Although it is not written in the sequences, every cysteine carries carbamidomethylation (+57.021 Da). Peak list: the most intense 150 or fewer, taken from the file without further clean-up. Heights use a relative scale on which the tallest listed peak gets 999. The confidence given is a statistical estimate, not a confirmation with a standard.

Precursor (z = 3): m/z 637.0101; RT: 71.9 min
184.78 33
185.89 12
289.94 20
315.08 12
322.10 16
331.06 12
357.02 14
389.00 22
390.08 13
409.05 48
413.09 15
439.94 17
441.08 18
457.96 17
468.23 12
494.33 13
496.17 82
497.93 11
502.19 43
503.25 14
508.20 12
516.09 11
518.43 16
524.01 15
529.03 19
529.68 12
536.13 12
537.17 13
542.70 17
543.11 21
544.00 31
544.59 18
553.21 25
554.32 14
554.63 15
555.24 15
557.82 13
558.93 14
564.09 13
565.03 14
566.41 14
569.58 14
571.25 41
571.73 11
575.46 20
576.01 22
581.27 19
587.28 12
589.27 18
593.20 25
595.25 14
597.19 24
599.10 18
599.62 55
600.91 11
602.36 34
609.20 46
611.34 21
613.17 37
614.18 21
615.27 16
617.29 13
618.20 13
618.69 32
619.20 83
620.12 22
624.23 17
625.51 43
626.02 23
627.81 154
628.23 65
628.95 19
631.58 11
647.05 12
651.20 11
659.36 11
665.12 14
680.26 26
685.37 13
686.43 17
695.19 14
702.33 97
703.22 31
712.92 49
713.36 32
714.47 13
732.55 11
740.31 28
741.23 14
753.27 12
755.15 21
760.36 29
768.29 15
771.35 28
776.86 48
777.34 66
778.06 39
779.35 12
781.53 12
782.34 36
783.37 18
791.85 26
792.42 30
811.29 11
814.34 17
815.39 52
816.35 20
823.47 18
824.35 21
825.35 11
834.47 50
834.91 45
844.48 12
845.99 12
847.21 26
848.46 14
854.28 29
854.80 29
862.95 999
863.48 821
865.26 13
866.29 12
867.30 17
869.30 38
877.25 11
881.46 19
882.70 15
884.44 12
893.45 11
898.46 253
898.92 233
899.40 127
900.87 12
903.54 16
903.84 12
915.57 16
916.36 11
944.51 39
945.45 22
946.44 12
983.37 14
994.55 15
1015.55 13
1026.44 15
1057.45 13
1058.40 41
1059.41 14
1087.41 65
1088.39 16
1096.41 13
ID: LAGDQFGLILVSEHNPAK, probability 99%
Modifications: none | Calculated mass: 1908.0105 Da | Observed mass: 1908.008 Da | Order taken from the database: D4-Q5, F6-V11, S12-K18
Peak labels: y16^2+ at 862.95, y17^2+ at 898.46, y15^2+ at 834.47, y13^2+ at 712.92, y7 at 782.34, y7 M+1 at 783.37

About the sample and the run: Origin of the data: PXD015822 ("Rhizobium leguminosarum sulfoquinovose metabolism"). Species sampled: Rhizobium cf. leguminosarum. The digesting enzyme was trypsin. Fragmentation was carried out by CID, with LTQ Orbitrap Elite as the instrument. Fragments were measured at unit resolution, so match them within 0.5 m/z.